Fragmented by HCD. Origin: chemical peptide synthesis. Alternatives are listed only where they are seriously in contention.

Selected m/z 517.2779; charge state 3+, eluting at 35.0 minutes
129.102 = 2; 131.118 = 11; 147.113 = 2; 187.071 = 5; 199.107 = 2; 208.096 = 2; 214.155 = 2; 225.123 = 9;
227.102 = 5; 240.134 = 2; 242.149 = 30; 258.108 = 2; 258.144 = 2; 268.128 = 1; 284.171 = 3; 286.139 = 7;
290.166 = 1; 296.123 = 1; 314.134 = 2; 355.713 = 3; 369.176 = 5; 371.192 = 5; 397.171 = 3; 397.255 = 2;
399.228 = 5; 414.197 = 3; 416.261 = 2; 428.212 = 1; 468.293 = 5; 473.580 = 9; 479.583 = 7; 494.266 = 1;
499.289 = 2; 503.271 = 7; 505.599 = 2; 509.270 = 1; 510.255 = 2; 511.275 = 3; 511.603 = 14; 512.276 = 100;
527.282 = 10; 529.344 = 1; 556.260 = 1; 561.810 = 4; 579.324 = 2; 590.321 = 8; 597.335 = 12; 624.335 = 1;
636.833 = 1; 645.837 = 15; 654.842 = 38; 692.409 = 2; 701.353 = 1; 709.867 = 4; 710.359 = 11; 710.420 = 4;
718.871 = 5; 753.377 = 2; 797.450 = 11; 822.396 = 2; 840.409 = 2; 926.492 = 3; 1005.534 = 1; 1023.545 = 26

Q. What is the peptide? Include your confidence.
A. LQEGVPESIEALHK - 0.99

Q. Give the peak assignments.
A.
129.102	y1-H2O
147.113	y1
187.071	internal EG
199.107	internal PE-CO
214.155	a2
225.123	b2-NH3
227.102	internal PE
242.149	b2
258.108	internal QE
268.128	internal EGV-H2O
284.171	y2
286.139	internal EGV
290.166	y5-H2O^2+
296.123	internal PES-H2O
314.134	internal PES
355.713	y6^2+
371.192	b3
397.255	y3
399.228	y7^2+
414.197	internal QEGV
428.212	b4
468.293	y4
479.583	y13^3+
499.289	a5
503.271	y9-H2O^2+
509.270	b5-H2O
510.255	b5-NH3
511.275	prec-H2O^3+
511.603	prec-NH3^3+
512.276	y9^2+
527.282	b5
556.260	internal PESIE
561.810	y10^2+
579.324	y5-H2O
590.321	y11^2+
597.335	y5
624.335	b6
645.837	y12-H2O^2+
654.842	y12^2+
692.409	y6-H2O
709.867	y13-H2O^2+
710.359	y13-NH3^2+
710.420	y6
718.871	y13^2+
753.377	b7
797.450	y7
822.396	b8-H2O
840.409	b8
926.492	y8
1005.534	y9-H2O
1023.545	y9